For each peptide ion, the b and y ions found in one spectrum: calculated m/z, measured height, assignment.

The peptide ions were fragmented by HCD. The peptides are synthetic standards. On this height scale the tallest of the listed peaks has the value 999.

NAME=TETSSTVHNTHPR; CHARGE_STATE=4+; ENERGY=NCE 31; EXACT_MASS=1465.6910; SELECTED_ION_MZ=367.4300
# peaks
    175.119 250 "y1+"
    231.098 270 "b2+"
    272.172 999 "y2+"
    312.664 80 "y5++"
    381.194 829 "y6++"
    409.231 300 "y3+"
    430.728 90 "y7++"
    481.252 100 "y8++"
    510.278 450 "y4+"
    524.768 240 "y9++"
    568.284 170 "y10++"
    624.321 919 "y5+"
    761.380 450 "y6+"

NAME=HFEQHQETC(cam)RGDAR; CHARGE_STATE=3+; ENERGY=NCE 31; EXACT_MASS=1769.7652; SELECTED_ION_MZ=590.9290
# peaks
    175.119 70 "y1+"
    246.156 999 "y2+"
    285.135 350 "b2+"
    404.180 10 "b6++"
    414.177 40 "b3+"
    418.204 70 "y4+"
    468.702 10 "b7++"
    482.717 20 "y8++"
    542.236 40 "b4+"
    546.746 40 "y9++"
    615.276 120 "y10++"
    677.291 10 "b10++"
    679.295 220 "b5+"
    743.826 799 "y12++"
    763.315 909 "b12++"
    798.834 20 "b13++"
    807.353 20 "b6+"
    817.360 779 "y13++"
    936.396 20 "b7+"

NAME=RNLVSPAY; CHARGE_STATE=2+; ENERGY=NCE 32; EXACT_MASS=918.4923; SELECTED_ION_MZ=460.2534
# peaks
    182.081 669 "y1+"
    242.156 20 "b4++"
    253.118 60 "y2+"
    271.151 30 "b2+"
    285.672 90 "b5++"
    334.198 20 "b6++"
    350.171 190 "y3+"
    384.235 150 "b3+"
    437.203 40 "y4+"
    483.304 240 "b4+"
    570.336 999 "b5+"
    667.389 50 "b6+"
    738.426 609 "b7+"

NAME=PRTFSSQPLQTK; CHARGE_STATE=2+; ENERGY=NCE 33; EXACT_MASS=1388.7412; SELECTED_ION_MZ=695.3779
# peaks
    147.113 180 "y1+"
    248.160 440 "y2+"
    254.161 100 "b2+"
    355.209 10 "b3+"
    376.219 150 "y3+"
    402.704 190 "b7++"
    451.230 200 "b8++"
    489.303 40 "y4+"
    502.277 40 "b4+"
    507.772 60 "b9++"
    571.801 60 "b10++"
    586.356 330 "y5+"
    589.309 40 "b5+"
    622.325 50 "b11++"
    646.852 20 "y11++"
    676.341 100 "b6+"
    801.446 20 "y7+"
    804.400 999 "b7+"
    888.479 20 "y8+"
    901.453 20 "b8+"
    1014.537 370 "b9+"
    1035.547 20 "y9+"
    1136.595 50 "y10+"
    1142.595 300 "b10+"
    1243.643 50 "b11+"

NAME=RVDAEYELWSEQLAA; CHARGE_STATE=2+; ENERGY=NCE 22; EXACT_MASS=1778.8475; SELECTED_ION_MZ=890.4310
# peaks
    161.092 67 "y2+"
    274.176 53 "y3+"
    371.204 53 "b3+"
    402.235 67 "y4+"
    488.740 27 "b8++"
    571.283 53 "b5+"
    581.780 93 "b9++"
    618.309 107 "y6+"
    625.296 67 "b10++"
    689.817 80 "b11++"
    734.347 120 "b6+"
    753.847 666 "b12++"
    804.389 107 "y7+"
    810.389 999 "b13++"
    845.907 453 "b14++"
    863.389 186 "b7+"
    917.473 27 "y8+"
    976.473 400 "b8+"
    1162.553 613 "b9+"
    1249.585 133 "b10+"
    1378.627 160 "b11+"
    1506.686 146 "b12+"

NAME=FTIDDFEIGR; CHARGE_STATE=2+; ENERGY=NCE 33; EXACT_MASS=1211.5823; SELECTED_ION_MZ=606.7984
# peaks
    175.119 60 "y1+"
    232.140 90 "y2+"
    249.123 250 "b2+"
    345.224 130 "y3+"
    474.267 120 "y4+"
    477.234 10 "b4+"
    592.261 10 "b5+"
    621.336 380 "y5+"
    736.362 400 "y6+"
    851.389 999 "y7+"
    964.473 799 "y8+"
    1065.521 200 "y9+"

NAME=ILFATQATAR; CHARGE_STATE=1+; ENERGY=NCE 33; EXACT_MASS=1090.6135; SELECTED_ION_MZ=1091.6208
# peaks
    175.119 999 "y1+"
    227.175 559 "b2+"
    246.156 230 "y2+"
    347.204 170 "y3+"
    374.244 519 "b3+"
    418.241 200 "y4+"
    445.281 230 "b4+"
    546.329 250 "b5+"
    647.347 110 "y6+"
    674.387 160 "b6+"
    718.384 100 "y7+"
    745.424 200 "b7+"
    846.472 50 "b8+"
    865.453 90 "y8+"

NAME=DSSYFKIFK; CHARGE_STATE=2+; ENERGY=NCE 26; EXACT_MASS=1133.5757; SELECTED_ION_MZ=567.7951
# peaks
    147.113 420 "y1+"
    203.066 370 "b2+"
    290.098 120 "b3+"
    294.181 420 "y2+"
    407.265 210 "y3+"
    423.250 190 "y6++"
    453.162 90 "b4+"
    466.766 989 "y7++"
    510.282 999 "y8++"
    535.360 260 "y4+"
    600.230 120 "b5+"
    682.429 719 "y5+"
    728.325 40 "b6+"
    841.409 290 "b7+"
    845.492 490 "y6+"
    932.524 579 "y7+"
    988.477 200 "b8+"
    1019.556 20 "y8+"

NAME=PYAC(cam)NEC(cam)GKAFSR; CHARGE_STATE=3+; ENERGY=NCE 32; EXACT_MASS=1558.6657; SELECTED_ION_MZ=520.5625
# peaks
    175.119 230 "y1+"
    261.123 200 "b2+"
    262.151 50 "y2+"
    332.160 30 "b3+"
    333.190 30 "y6++"
    409.219 160 "y3+"
    413.205 90 "y7++"
    480.257 410 "y4+"
    534.748 170 "y9++"
    606.234 50 "b5+"
    614.763 549 "y10++"
    650.282 999 "y11++"
    665.373 220 "y6+"
    731.814 599 "y12++"
    825.404 260 "y7+"
    954.446 120 "y8+"
    1068.489 180 "y9+"

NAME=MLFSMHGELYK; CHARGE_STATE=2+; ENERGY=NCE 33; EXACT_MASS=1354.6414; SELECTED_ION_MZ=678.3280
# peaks
    147.113 480 "y1+"
    245.132 799 "b2+"
    310.176 380 "y2+"
    373.695 150 "y6++"
    392.200 140 "b3+"
    423.260 140 "y3+"
    439.215 130 "y7++"
    479.232 60 "b4+"
    482.731 240 "y8++"
    552.303 80 "y4+"
    556.266 430 "y9++"
    609.324 699 "y5+"
    612.808 170 "y10++"
    746.383 739 "y6+"
    804.353 50 "b7+"
    877.424 330 "y7+"
    933.396 260 "b8+"
    964.456 849 "y8+"
    1046.480 190 "b9+"
    1111.524 999 "y9+"
    1209.543 40 "b10+"
    1224.608 180 "y10+"